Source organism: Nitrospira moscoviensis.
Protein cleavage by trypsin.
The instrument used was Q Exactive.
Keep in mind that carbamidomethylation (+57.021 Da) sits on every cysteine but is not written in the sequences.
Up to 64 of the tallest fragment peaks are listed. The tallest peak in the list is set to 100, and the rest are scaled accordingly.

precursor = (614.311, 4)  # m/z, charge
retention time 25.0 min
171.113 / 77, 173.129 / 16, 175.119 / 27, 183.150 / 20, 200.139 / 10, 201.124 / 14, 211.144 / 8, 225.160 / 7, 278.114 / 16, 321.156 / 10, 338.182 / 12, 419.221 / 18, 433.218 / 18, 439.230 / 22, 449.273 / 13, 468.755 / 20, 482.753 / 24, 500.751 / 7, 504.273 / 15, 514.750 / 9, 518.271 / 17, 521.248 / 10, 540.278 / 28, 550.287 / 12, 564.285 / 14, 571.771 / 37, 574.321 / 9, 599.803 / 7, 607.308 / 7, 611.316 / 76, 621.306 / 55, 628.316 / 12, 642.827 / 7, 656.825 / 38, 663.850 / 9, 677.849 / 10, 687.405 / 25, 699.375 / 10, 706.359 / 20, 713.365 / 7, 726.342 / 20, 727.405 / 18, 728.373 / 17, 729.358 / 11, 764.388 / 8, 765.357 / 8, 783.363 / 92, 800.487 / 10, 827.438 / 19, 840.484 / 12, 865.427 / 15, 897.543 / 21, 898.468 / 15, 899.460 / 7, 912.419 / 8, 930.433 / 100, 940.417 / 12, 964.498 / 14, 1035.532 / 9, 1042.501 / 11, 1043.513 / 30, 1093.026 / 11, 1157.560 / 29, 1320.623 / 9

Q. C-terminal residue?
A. R (arginine).

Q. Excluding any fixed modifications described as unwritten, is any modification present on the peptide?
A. None.

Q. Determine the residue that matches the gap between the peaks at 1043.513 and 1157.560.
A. Gap of 114.047 observed, consistent with residue mass 114.043 for asparagine (N).

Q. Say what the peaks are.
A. 175.119 -> y1; 338.182 -> y2; 439.230 -> y3; 540.278 -> y4; 611.316 -> y5; 726.342 -> y6; 783.363 -> y7; 930.433 -> y8; 1043.513 -> y9; 1157.560 -> y10; 1320.623 -> y11; 1042.501 -> y18 2+; 1093.026 -> y19 2+; 171.113 -> b2; 706.359 -> b13 2+; 321.156 -> y2-NH3; 765.357 -> y7-H2O; 912.419 -> y8-H2O; 173.129 -> internal VT-CO; 201.124 -> internal VT; 278.114 -> internal YN

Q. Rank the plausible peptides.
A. VAVTGGIRQDHYNIFGDATTYR
Reliability: secure
Close rivals: none close

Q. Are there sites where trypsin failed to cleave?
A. After R8; 1 in total.

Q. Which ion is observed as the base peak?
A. Assignment for m/z 930.433: y8, i.e. the last 8 residues (FGDATTYR), charge 1+.

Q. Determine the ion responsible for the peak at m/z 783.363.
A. The annotation at m/z 783.363 is y7, which stands for the last 7 residues (GDATTYR), charge 1+.